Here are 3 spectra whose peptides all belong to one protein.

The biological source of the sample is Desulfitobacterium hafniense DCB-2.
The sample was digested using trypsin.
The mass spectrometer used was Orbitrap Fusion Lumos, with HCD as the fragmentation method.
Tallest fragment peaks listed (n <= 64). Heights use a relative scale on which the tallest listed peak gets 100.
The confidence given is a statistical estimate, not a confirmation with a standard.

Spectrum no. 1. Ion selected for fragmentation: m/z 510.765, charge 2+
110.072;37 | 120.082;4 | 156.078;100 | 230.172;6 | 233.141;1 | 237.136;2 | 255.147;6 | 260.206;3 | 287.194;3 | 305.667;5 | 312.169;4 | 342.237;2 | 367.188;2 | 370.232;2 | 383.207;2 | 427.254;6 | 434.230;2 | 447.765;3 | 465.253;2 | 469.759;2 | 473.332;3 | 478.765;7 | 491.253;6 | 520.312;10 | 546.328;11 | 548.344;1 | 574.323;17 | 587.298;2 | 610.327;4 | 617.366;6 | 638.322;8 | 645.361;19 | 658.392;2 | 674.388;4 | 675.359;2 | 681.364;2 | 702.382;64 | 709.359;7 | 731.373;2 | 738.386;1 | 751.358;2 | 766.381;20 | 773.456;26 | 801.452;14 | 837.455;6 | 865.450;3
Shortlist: {"(+229.16)-GM(+15.99)GFAGVH": "almost certain"}
Matched peaks: y1 (156.078); y2 (255.147); y3 (312.169); y4 (383.207); y6 (587.298); b1 (287.194); b2 (434.230); b3 (491.253); b4 (638.322); b5 (709.359); b6 (766.381); b7 (865.450); y2-H2O (237.136); b2-CH4SO (370.232); b3-CH4SO (427.254); b4-CH4SO (574.323); b5-CH4SO (645.361); b6-CH4SO (702.382); b7-CH4SO (801.452); a4 (610.327); a5 (681.364); a6 (738.386); a7 (837.455); precursor-CH4SO 2+ (478.765); immonium H (110.072); immonium F (120.082); whole tag (230.172)

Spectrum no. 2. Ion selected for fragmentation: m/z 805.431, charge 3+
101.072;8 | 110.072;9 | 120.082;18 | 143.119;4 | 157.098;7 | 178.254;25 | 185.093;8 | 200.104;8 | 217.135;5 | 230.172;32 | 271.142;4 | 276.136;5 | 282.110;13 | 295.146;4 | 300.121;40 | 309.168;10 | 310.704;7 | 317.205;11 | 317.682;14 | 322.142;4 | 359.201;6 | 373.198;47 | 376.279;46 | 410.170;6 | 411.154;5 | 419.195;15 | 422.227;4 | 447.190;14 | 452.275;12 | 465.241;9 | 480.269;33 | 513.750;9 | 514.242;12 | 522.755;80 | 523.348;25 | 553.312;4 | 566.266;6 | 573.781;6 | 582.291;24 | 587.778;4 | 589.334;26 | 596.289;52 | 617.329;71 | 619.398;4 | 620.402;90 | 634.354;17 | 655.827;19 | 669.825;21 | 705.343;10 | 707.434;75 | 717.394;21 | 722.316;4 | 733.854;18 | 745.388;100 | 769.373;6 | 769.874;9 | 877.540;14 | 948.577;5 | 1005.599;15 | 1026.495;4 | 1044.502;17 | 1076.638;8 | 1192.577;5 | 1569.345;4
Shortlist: {"(+229.16)-SYHQPSDFFAGAAVSPFK(+229.16)": "almost certain"}
Matched peaks: y1 (376.279); y2 (523.348); y3 (620.402); y3 2+ (310.704); y4 (707.434); y6 (877.540); y7 (948.577); y8 (1005.599); y9 (1076.638); b1 (317.205); b2 (480.269); b3 (617.329); b3 2+ (309.168); b4 (745.388); b4 2+ (373.198); b6 2+ (465.241); b7 (1044.502); b7 2+ (522.755); b8 2+ (596.289); b9 2+ (669.825); b10 2+ (705.343); b11 2+ (733.854); b12 2+ (769.373); b7-H2O (1026.495); b7-H2O 2+ (513.750); b7-NH3 2+ (514.242); b8-NH3 2+ (587.778); a2 (452.275); a3 (589.334); a4 (717.394); int(PS-CO) (157.098); int(PS) (185.093); int(AGA) (200.104); int(AGAA) (271.142); int(FAG) (276.136); int(PSD-H2O) (282.110); int(FF) (295.146); int(PSD) (300.121); int(PSDF) (447.190); immonium Q (101.072); immonium H (110.072); immonium F (120.082); whole tag (230.172); b12 2+ M+1 (769.874)

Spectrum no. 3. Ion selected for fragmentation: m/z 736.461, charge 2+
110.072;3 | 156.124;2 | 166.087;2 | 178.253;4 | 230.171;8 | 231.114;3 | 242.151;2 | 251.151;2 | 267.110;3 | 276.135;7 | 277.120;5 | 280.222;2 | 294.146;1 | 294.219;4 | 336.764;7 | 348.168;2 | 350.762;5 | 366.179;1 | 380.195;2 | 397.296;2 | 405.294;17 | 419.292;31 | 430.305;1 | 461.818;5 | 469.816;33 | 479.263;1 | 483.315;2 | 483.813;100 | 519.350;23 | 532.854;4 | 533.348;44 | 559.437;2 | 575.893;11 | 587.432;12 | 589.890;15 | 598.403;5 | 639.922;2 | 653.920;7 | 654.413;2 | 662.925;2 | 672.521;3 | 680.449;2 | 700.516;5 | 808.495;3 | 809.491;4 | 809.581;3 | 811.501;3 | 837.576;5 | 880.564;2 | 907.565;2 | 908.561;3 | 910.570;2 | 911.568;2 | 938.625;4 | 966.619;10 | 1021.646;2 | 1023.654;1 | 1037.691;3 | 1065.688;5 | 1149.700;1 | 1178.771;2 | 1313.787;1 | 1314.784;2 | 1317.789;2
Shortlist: {"(+229.16)-K(+229.16)IHEVLQF": "almost certain"}
Matched peaks: y1 (166.087); y2 (294.146); b1 (587.432); b2 (700.516); b3 (837.576); b4 (966.619); b4 2+ (483.813); b5 (1065.688); b5 2+ (533.348); b6 (1178.771); b6 2+ (589.890); b7 2+ (653.920); y2-H2O (276.135); y2-NH3 (277.120); a1 (559.437); a2 (672.521); a3 (809.581); a4 (938.625); a5 (1037.691); int(LQ) (242.151); int(IH) (251.151); int(HE) (267.110); int(HEV-H2O) (348.168); int(HEV) (366.179); int(IHE) (380.195); int(IHEV) (479.263); immonium H (110.072); whole tag (230.171)

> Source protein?
Methylenetetrahydrofolate reductase (Dhaf_0077, B8FY41).

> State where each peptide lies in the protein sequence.
SYHQPSDFFAGAAVSPFK (155-172), KIHEVLQF (206-213), GMGFAGVH (283-290).

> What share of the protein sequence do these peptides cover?
Of the 523 residues in the protein, the peptides cover 34, or 7%.